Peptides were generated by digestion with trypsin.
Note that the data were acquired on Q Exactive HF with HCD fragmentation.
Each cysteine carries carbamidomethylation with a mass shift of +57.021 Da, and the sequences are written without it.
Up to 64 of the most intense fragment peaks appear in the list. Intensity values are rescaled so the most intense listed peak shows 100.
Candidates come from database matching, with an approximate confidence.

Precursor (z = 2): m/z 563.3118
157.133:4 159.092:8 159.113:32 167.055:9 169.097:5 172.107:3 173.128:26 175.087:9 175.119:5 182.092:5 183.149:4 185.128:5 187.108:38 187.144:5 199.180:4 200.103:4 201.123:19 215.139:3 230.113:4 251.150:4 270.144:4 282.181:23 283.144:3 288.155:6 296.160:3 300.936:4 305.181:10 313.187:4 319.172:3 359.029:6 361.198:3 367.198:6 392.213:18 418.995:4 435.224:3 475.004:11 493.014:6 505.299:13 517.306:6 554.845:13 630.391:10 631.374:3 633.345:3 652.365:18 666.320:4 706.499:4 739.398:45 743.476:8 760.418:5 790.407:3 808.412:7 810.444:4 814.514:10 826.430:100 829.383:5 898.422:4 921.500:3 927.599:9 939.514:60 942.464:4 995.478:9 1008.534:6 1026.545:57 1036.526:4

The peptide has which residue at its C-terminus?
That is lysine (K).

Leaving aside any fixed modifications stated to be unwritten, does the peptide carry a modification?
Modifications to report: none.

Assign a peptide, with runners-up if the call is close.
VSLSSFLSSAK
Assignment confidence: 99%

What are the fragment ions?
826.430 → y8
939.514 → y9
1026.545 → y10
739.398 → y7
187.108 → b2
159.113 → a2
282.181 → b3-H2O
201.123 → y2-NH3
392.213 → y4
652.365 → y6
505.299 → y5
305.181 → y3
808.412 → y8-H2O
1008.534 → y10-H2O
288.155 → y3-NH3
169.097 → b2-H2O
921.500 → y9-H2O
361.198 → y7-H2O²⁺
435.224 → int. LSSF

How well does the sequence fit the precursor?
The deviation from the calculated m/z of 563.3111 is +1.2 ppm.

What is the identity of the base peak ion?
The peak at m/z 826.430 comes from y8, that is, the last 8 residues (SSFLSSAK), charge 1+.

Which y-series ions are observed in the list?
y3, y4, y5, y6, y7, y8, y9 and y10.